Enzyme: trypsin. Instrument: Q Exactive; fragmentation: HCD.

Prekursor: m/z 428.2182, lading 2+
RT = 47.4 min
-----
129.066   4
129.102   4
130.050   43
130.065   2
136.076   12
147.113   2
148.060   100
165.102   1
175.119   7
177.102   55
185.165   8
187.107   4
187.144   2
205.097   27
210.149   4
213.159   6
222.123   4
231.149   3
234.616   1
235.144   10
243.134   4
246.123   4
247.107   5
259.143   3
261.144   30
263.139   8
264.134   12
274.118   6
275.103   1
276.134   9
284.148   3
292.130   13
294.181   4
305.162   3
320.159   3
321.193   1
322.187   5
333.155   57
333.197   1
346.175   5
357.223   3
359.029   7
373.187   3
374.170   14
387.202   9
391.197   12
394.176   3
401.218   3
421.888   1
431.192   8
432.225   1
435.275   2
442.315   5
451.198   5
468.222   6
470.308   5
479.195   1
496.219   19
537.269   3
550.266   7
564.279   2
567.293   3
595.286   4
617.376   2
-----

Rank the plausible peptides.
GFQYVLE (0.90)

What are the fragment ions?
y1-H2O at 130.05, Imm-Y at 136.08, y1 at 148.06, a2 at 177.10, VL-CO internal at 185.17, b2 at 205.10, VL internal at 213.16, YV-CO internal at 235.14, y2-H2O at 243.13, y2 at 261.14, YV internal at 263.14, QY-CO internal at 264.13, FQ internal at 276.13, QY internal at 292.13, a3 at 305.16, b3 at 333.16, QYV internal at 391.20, a4 at 468.22, b4-NH3 at 479.20, b4 at 496.22, a5 at 567.29, b5 at 595.29

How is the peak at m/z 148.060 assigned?
m/z 148.060, ion y1, the last residue (E), charge 1+.